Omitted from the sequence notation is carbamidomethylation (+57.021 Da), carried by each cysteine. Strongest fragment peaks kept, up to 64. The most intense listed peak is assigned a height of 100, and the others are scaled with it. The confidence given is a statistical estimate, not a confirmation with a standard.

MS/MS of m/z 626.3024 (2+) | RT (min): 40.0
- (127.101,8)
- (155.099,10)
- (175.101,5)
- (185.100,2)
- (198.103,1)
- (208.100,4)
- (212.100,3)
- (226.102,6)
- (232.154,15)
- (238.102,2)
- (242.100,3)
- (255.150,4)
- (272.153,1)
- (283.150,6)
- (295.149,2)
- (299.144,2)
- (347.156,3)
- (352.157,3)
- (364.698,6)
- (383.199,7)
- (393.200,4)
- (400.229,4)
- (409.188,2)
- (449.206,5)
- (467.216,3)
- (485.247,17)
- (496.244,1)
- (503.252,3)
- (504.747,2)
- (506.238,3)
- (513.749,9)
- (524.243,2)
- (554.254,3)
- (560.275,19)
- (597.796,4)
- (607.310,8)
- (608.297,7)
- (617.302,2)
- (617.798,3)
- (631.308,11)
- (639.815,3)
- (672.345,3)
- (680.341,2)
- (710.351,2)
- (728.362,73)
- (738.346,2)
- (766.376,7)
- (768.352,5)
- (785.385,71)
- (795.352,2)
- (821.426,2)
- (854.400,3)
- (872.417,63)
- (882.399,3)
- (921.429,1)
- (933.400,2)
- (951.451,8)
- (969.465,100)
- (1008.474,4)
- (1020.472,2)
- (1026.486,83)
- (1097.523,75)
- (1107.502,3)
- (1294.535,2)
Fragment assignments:
969.465	y10
1026.486	y11
1097.523	y12
728.362	y7
785.385	y8
872.417	y9
560.275	y5
485.247	y10²⁺
631.308	y6
513.749	y11²⁺
951.451	y10-H2O
768.352	y8-NH3
449.206	b6-H2O
597.796	y13²⁺
393.200	y8²⁺
1008.474	y11-H2O
854.400	y9-H2O
554.254	int(PAGK(fo)DG)
617.798	precursor-NH3²⁺
506.238	b7-H2O
503.252	y4
467.216	b6
710.351	y7-H2O
524.243	b7
1020.472	b12
504.747	y11-H2O²⁺
617.302	precursor-H2O²⁺
Peptide: GPAGPSGPAGK(fo)DGR, 0.90
Error: -8.1 ppm
Protein: Collagen alpha-2(I) chain (COL1A2, P08123)
Location: 1054-1067
Taxon: Homo sapiens
Order not fixed by the main ion series: K11-D12, G13-R14

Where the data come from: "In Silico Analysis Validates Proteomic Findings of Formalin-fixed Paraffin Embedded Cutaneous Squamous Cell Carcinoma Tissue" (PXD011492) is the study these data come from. Sample source (organism): Homo sapiens. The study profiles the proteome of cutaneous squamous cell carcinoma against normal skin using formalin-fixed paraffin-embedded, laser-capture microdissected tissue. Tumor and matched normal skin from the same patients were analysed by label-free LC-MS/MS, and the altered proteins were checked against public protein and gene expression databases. The sample: material: skin tissue, formalin-fixed paraffin-embedded, laser-capture microdissected; clinical group: normal skin. Digestion was done with trypsin. The peptides were measured on LTQ Orbitrap.